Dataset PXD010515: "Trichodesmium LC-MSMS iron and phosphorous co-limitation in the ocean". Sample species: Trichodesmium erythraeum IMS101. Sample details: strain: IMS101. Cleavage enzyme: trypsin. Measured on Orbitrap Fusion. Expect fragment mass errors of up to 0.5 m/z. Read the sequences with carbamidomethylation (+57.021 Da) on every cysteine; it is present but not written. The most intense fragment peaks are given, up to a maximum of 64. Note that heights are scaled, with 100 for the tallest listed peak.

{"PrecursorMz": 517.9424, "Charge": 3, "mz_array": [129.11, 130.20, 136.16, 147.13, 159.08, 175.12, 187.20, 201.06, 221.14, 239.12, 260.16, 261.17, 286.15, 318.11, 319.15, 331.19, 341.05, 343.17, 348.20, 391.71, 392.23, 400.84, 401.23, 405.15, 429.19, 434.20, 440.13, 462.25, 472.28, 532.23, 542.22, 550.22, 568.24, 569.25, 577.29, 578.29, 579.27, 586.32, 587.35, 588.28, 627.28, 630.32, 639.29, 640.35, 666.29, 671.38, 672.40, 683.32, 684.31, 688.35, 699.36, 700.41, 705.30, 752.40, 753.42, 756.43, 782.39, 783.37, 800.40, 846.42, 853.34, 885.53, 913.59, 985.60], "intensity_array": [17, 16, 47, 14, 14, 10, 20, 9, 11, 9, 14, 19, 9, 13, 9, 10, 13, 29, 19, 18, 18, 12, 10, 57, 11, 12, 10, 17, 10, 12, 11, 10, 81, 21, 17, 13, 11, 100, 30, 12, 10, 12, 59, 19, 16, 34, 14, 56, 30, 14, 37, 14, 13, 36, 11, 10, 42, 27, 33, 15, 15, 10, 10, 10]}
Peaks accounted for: y1 147.13, y3 261.17, y4 348.20, y5 405.15, y6 568.24, y7 639.29, y8 752.40, y9 853.34, b4 472.28, b5 586.32, b6 699.36, b7 800.40, b7 2+ 400.84, b8 913.59, y4-NH3 331.19, y6-H2O 550.22, b2-NH3 239.12, b7-H2O 782.39, b7-H2O 2+ 391.71, a3 343.17, a6 671.38, immonium Y 136.16, b5 isotope 587.35, y7 isotope 640.35, b6 isotope 700.41, y8 isotope 753.42, b7-H2O isotope 783.37
Likeliest peptide: VRDTNITLAYGSGGK (99%)
Modified residues: none
Calculated monoisotopic mass: 1550.8053 Da
Error: +0.1 ppm
Backbone bonds with an ion: 10 of 14
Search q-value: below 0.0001
Source protein: Hydrogenase expression/formation protein HypE (Tery_0797, Q117W0)
Protein positions: 28-42
Taxon: Trichodesmium erythraeum
Order not fixed by the main ion series: V1-T4